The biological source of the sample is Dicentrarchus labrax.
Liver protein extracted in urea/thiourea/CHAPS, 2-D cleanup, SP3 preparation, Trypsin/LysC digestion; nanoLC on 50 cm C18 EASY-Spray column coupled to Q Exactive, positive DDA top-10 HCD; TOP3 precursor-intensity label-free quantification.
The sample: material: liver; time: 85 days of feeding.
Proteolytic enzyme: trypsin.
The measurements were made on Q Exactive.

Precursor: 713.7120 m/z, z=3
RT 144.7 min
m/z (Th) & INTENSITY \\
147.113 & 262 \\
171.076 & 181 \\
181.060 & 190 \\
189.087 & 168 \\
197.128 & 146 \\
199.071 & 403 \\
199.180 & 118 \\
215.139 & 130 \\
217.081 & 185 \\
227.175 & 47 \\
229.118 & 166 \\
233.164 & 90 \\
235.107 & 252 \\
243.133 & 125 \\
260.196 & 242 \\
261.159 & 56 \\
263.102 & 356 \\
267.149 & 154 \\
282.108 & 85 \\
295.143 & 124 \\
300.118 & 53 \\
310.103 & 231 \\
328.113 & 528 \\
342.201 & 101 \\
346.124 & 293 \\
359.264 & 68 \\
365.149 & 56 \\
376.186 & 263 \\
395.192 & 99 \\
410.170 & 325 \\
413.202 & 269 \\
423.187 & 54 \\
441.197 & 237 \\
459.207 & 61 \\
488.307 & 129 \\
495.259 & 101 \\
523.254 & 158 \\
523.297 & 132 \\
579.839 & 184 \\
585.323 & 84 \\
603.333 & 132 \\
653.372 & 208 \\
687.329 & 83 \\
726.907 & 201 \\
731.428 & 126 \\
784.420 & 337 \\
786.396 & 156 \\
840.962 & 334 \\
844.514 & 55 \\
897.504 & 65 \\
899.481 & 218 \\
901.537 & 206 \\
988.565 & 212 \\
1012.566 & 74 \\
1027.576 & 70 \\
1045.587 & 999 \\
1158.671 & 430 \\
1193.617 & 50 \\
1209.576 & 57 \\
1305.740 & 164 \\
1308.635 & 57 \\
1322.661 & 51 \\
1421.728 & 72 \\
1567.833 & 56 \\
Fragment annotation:
  147.113 y1 +K
  260.196 y2 +L
  359.264 y3 +V
  488.307 y4 +E
  603.333 y5 +D
  731.428 y6 +K
  844.514 y7 +L
  901.537 y8 +G
  988.565 y9 +S
  1045.587 y10 +G
  523.297 y10(2+)
  1158.671 y11 +L
  579.839 y11(2+)
  1305.740 y12 +F
  653.372 y12(2+)
  726.907 y13(2+) +F
  1567.833 y14 +D
  784.420 y14(2+)
  840.962 y15(2+) +I
  897.504 y16(2+) +I
  217.081 b2 +ES
  346.124 b3 +E
  459.207 b4 +I
  585.323 y5-18
  1027.576 y10-18
  199.071 b2-18
  328.113 b3-18
  441.197 b4-18
  189.087 a2
  199.180 int II-28
  215.139 int EI-28
  227.175 int II
  229.118 int ID
  233.164 int FL-28
  235.107 int DF-28
  243.133 int EI
  261.159 int FL
  263.102 int DF
  267.149 int FF-28
  295.143 int FF
  342.201 int IID
  376.186 int IDF
  410.170 int DFF
  523.254 int IDFF
Top hit: ESEIIDFFLGSGLKDEVLK [confident, 99%]
PTMs: none
Formula: C98H155N21O32
Theoretical neutral mass: 2138.1147 Da
Mass error: -0.2 ppm
Intensity explained: 80%
Cleavages seen: 17 of 18
Source protein: Small ribosomal subunit protein uS5 (rps2, A0A8C4GQ81)
Position in protein: 76-94
Species: Dicentrarchus labrax
Observed mass: 2138.114 Da